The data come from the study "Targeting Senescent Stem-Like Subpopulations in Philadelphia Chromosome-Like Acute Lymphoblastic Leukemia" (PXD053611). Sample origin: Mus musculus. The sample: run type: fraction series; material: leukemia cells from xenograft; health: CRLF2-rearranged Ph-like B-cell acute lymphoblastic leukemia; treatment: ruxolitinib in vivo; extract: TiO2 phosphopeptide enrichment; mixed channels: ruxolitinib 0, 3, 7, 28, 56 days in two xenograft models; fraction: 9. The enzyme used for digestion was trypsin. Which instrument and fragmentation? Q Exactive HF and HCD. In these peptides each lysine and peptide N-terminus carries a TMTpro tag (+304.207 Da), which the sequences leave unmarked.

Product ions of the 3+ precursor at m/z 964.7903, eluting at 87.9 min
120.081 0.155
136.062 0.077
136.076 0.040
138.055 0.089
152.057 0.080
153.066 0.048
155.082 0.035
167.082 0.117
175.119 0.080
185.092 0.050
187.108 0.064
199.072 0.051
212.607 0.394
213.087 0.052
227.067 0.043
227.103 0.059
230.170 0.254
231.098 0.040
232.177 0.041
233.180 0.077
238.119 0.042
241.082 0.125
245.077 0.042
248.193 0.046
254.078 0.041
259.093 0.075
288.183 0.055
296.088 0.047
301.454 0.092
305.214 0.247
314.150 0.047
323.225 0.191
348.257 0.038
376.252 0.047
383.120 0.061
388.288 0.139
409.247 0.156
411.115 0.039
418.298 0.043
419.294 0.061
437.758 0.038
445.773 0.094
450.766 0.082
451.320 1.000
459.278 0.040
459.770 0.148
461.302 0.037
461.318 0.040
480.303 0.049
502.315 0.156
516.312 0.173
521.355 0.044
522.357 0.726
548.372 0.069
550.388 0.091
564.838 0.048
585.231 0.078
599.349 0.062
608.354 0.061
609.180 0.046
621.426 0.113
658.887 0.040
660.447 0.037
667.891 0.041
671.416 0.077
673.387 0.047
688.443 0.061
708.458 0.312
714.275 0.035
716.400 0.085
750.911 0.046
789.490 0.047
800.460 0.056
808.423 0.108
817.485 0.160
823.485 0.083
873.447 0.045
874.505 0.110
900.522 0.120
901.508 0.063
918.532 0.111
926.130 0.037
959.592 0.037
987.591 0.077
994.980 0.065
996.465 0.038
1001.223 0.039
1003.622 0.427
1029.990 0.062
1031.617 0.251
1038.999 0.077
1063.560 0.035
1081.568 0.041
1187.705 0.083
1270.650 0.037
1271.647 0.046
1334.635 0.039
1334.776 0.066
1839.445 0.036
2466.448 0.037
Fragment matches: 451.32: y(1) +K | 522.36: y(2) +A | 621.43: y(3) +V | 708.46: y(4) +S | 823.49: y(5) +D | 1081.57: y(7) +EE | 461.32: b(1) +R | 288.18: b(2)^2 +N | 688.44: b(3) +L | 817.49: b(4) +E | 409.25: b(4)^2 | 918.53: b(5) +T | 459.77: b(5)^2 | 1031.62: b(6) +L | 516.31: b(6)^2 | 564.84: b(7)^2 +P | 608.35: b(8)^2 +S | 1063.56: y(7)-H2O | 671.42: b(3)-NH3 | 800.46: b(4)-NH3 | 900.52: b(5)-H2O | 901.51: b(5)-NH3 | 450.77: b(5)-H2O^2 | 599.35: b(8)-H2O^2 | 716.40: b(10)-H3PO4^2 | 660.45: a(3) | 789.49: a(4) | 1003.62: a(6) | 167.08: internal PS-H2O | 185.09: internal PS | 187.11: internal SV | 213.09: internal ET-H2O | 227.07: internal DE-H2O | 231.10: internal ET | 241.08: internal EE-H2O | 245.08: internal DE | 259.09: internal EE | 120.08: Imm-F | 305.21: whole tag
Best candidate: RNLETLPSFS[+79.9663]S[+79.9663]DEEDSVAK
Probability: 65%
Could also be: RNLETLPS[+79.9663]FSS[+79.9663]DEEDSVAK - 30%
Protein: Proline-rich protein 12 (Prr12, E9PYL2)
Location: 1363-1381
Taxon: Mus musculus
Measured neutral mass: 2891.349 Da